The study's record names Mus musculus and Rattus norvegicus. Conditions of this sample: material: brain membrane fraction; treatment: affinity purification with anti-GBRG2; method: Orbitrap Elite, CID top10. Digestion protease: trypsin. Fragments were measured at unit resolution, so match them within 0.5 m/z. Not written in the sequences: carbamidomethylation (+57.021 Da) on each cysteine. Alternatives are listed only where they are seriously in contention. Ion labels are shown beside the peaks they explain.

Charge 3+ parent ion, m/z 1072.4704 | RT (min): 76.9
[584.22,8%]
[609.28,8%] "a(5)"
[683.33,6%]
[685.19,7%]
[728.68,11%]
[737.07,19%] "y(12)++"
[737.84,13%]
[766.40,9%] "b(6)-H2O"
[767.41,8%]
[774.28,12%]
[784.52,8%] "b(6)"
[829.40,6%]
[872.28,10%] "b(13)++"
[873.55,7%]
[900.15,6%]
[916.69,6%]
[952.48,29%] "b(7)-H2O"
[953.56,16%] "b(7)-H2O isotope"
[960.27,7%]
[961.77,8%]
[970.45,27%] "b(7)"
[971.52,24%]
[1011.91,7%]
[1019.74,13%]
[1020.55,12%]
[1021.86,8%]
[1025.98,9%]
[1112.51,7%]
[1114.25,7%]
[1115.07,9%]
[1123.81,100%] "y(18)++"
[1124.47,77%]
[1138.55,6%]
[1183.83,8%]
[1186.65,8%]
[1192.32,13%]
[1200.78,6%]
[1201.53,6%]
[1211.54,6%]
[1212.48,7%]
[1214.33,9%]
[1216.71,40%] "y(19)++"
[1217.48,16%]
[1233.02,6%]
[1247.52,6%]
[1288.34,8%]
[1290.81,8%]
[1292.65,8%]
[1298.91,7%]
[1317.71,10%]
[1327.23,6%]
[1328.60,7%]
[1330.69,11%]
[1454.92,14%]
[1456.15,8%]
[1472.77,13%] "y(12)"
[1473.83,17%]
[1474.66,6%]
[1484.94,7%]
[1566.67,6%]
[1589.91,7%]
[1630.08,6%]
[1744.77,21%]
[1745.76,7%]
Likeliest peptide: FQTPYFWPSNCWEPENTDYAVYLCK
Reliability: possible